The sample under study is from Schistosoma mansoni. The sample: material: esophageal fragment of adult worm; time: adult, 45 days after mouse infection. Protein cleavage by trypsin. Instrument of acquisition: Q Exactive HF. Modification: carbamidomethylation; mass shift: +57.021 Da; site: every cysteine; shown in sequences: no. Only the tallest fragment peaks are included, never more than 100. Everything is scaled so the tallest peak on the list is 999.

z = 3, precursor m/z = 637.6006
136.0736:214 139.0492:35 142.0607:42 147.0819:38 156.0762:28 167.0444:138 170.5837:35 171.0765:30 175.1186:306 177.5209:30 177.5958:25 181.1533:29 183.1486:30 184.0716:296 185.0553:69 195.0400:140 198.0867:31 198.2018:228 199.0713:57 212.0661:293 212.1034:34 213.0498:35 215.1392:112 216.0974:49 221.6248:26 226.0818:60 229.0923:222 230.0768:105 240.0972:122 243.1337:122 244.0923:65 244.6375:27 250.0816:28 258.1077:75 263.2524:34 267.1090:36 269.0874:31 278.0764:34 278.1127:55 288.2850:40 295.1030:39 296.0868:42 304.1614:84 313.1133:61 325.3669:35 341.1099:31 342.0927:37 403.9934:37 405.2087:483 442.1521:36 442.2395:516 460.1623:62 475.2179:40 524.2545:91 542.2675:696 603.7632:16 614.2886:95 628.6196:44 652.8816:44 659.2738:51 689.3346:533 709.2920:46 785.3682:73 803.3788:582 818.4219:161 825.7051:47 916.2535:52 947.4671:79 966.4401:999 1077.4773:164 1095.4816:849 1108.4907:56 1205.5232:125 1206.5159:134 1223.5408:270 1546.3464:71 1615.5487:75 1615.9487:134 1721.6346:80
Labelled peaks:
- y1, 175.12
- y2, 304.16
- y3, 405.21
- y4, 542.27
- y5, 689.33
- y6, 803.38
- y7, 966.44
- y8, 1095.48
- y9, 1223.54
- b2, 229.09
- y4-18, 524.25
- y6-18, 785.37
- y8-18, 1077.48
- y9-18, 1205.52
- y9-17, 1206.52
- y9-17(2+), 603.76
- b2-17, 212.07
- b3-17, 313.11
- int NT-18, 198.09
- int NT, 216.10
- int NE-18, 226.08
- int DN, 230.08
- int EQ-18, 240.10
- int NE, 244.09
- int EQ, 258.11
- int YN, 278.11
- Y immonium, 136.07
Putative IDs:
1. NNTDNEQEYNFHTER, probability 99%
Modifications: none
Chemical formula: C78H111N25O32
Theoretical neutral mass: 1909.7827 Da
Precursor mass error: -1.4 ppm
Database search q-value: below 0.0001
From protein: C2 NT-type domain-containing protein (G4VLA4)
Taxon: Schistosoma mansoni